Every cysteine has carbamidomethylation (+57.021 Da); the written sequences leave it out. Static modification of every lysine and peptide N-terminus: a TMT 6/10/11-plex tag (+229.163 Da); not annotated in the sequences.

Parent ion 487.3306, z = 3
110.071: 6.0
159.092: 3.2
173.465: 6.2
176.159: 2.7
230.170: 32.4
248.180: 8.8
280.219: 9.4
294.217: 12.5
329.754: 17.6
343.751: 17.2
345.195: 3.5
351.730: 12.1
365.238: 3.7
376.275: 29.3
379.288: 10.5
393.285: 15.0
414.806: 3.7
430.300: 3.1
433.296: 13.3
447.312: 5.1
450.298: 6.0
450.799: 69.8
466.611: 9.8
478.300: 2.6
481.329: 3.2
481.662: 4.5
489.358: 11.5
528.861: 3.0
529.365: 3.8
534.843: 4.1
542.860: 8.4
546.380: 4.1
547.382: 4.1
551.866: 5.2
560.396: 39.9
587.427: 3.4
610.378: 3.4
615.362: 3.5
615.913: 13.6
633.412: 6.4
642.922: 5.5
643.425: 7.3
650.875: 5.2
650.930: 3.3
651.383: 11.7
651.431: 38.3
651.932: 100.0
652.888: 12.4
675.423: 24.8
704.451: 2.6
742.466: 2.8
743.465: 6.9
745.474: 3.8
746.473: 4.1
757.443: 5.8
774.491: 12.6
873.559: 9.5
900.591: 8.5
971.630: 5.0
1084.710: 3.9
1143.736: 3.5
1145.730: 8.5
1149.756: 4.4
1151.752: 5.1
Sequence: KVVDAIK, probability 99%
Modifications: only the fixed ones | Share of listed intensity explained: 43% | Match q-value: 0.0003 | Order taken from the database: none
Assignments:
230.170,tag ion
294.217,b1++
343.751,b2++
376.275,y1
393.285,b3++
450.799,b4++
481.329,prec-H2O+++
481.662,prec-H2O+++ isotope
489.358,y2
542.860,b6++
560.396,y3
587.427,b1
675.423,y4
774.491,y5
873.559,y6
900.591,b4
971.630,b5
1084.710,b6

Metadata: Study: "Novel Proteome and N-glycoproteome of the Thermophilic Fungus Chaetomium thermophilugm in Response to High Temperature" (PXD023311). The sample was sourced from Thermochaetoides thermophila. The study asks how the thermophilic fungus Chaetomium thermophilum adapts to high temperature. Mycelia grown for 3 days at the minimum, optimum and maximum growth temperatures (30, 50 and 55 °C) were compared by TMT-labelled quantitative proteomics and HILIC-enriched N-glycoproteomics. Sample details: strain: CGMCC 3.17990; material: mycelium; medium: CCM medium; time: 3 days growth; temperature: 30, 50 and 55 °C mixed in one TMT set; fraction: 17. Proteins were digested with trypsin. The spectra come from Q Exactive Plus, and fragmentation was by HCD.